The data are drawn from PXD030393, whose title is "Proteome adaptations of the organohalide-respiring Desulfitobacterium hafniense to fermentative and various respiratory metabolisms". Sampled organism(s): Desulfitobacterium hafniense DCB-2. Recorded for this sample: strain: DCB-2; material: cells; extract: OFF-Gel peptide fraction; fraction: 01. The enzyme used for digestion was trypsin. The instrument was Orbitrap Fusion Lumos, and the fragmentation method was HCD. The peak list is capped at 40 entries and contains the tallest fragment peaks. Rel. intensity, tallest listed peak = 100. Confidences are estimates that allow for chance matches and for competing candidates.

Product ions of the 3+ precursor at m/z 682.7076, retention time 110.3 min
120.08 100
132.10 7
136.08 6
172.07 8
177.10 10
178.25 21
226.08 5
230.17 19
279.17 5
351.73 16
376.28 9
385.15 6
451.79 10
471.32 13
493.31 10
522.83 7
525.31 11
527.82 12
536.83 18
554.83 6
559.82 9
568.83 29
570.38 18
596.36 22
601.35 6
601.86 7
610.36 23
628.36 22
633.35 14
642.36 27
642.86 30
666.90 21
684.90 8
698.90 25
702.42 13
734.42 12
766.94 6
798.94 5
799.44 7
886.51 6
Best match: [+229.1629]-K[+229.1629]DLSM[+15.9949]SFLAENGFI (confident, 99%)
Modifications: a TMT 6/10/11-plex tag on the N-terminus, a TMT 6/10/11-plex tag on K1 and oxidation on M5
Formula: C87[13C]8H150N18[15N]2O27S
Monoisotopic mass: 2045.0909 Da
Explained intensity: 55%
Cleavages seen: 10 of 13
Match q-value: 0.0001
Protein: Riboflavin synthase (Dhaf_2809, B8FXB4)
Species: Desulfitobacterium hafniense
Explained peaks: 120.08 immonium F, 132.10 y1+, 172.07 internal NG, 230.17 cleaved tag, 279.17 y2+, 351.73 b2++, 451.79 b4++, 525.31 b5++, 559.82 b6-H2O++, 568.83 b6++, 633.35 b7-H2O++, 642.36 b7++, 642.86 b7++ isotope, 698.90 b8++, 734.42 b9++, 798.94 b10++, 799.44 b10++ isotope